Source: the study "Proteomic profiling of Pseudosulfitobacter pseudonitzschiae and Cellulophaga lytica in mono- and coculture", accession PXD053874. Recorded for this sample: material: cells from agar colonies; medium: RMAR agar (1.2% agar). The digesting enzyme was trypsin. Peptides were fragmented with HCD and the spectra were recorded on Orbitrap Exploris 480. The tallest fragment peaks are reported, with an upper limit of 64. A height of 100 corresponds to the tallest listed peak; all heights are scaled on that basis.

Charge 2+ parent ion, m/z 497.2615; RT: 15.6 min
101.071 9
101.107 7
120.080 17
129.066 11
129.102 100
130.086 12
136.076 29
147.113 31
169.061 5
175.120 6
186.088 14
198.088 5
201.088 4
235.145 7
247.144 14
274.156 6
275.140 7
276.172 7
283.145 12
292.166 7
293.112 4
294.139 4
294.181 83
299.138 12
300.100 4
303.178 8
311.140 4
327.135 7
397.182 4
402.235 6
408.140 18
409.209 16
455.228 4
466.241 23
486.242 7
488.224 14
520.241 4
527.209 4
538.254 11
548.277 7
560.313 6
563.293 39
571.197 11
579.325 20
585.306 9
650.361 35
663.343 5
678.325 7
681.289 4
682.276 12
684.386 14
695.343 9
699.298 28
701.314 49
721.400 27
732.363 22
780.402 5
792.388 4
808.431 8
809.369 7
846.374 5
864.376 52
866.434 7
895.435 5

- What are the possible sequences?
  GAGSAALYGAR
Reliability: near certain

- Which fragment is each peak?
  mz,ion
101.071,a(2)
129.066,b(2)
136.076,Imm-Y
175.120,y(1)
186.088,b(3)
303.178,y(3)
397.182,b(6)-H2O
466.241,y(4)
579.325,y(5)
650.361,y(6)
721.400,y(7)
808.431,y(8)
Probable second peptide in the scan: KYYEDFK, charge 2, m/z 496.74; its peaks: y(1) 147.113, b(2) 292.166, y(2) 294.181, y(3) 409.209, b(3) 455.228, y(4) 538.254, b(5) 699.298, y(5) 701.314, y(6) 864.376